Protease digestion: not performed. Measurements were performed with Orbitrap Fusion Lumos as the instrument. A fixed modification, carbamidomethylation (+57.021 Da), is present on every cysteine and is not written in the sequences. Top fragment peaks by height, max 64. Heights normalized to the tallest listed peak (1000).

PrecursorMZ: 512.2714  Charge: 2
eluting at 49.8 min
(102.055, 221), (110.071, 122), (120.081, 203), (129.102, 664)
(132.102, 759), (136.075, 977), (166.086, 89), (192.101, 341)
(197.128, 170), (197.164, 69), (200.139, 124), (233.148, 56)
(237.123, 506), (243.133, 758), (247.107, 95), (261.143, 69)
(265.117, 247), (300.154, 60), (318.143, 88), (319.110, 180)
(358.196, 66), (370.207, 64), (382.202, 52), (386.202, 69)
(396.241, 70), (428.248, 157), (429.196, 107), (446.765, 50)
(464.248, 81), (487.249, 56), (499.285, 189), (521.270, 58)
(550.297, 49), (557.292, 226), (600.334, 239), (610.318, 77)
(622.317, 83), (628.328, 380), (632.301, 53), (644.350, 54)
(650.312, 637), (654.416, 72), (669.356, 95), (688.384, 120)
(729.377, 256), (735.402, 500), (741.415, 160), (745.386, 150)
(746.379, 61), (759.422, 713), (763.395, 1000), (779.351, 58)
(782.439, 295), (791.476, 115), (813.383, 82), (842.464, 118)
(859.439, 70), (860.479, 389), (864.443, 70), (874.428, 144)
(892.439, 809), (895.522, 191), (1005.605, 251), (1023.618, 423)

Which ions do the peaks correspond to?
132.102: y(1), 261.143: y(2), 688.384: y(6), 759.422: y(7), 265.117: b(2), 464.248: b(4), 521.270: b(5), 650.312: b(6), 763.395: b(7), 382.202: b(7)^2+, 892.439: b(8), 243.133: y(2)-H2O, 741.415: y(7)-H2O, 842.464: y(8)-H2O, 247.107: b(2)-H2O, 318.143: b(3)-H2O, 632.301: b(6)-H2O, 745.386: b(7)-H2O, 874.428: b(8)-H2O, 237.123: a(2), 622.317: a(6), 735.402: a(7), 864.443: a(8), 200.139: AK internal, 300.154: GEL internal, 386.202: AKGE internal, 428.248: KGEL internal, 429.196: GELE internal, 102.055: E immonium, 136.075: Y immonium

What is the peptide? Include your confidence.
1) YTAKGELEL: near certain
Probably mixed in: KLLGELHTL, charge 2, m/z 512.31; its peaks: 233.148: y(2), 370.207: y(3), 654.416: b(6), 669.356: y(6), 782.439: y(7), 791.476: b(7), 895.522: y(8)